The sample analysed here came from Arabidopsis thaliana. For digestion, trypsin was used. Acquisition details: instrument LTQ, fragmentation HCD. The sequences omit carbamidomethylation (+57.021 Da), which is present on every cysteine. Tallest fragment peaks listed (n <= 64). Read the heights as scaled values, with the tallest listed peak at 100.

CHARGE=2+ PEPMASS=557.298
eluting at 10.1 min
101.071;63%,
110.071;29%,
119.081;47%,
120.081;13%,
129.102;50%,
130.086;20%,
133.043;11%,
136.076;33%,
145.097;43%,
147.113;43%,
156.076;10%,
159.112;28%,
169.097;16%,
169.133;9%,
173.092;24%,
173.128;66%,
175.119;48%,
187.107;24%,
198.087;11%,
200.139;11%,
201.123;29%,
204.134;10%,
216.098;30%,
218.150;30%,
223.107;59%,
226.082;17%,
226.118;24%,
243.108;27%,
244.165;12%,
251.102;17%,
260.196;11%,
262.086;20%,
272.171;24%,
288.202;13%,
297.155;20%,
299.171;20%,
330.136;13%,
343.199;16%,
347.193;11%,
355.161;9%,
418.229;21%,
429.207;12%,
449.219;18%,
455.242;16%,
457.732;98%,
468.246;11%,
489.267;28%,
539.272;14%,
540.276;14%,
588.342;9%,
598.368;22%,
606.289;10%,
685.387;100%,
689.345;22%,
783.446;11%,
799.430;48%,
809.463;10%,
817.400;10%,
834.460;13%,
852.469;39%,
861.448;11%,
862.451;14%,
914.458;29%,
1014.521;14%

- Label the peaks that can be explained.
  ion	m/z
immonium Q	101.07
y1-H2O+	129.10
y1-NH3+	130.09
y1+	147.11
a2+	159.11
b2-H2O+	169.10
b2+	187.11
y2-H2O+	200.14
y2-NH3+	201.12
y2+	218.15
b3-H2O+	297.16
y7++	343.20
y3+	347.19
y4+	418.23
b4+	429.21
y9-H2O++	455.24
internal PVAAE	468.25
y5+	489.27
y7+	685.39
y8+	799.43
y10+	1014.52

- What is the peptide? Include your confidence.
  VSQNPVAAEAK (99%)

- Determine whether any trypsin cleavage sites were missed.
  No, none.

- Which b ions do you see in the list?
  b2 and b4.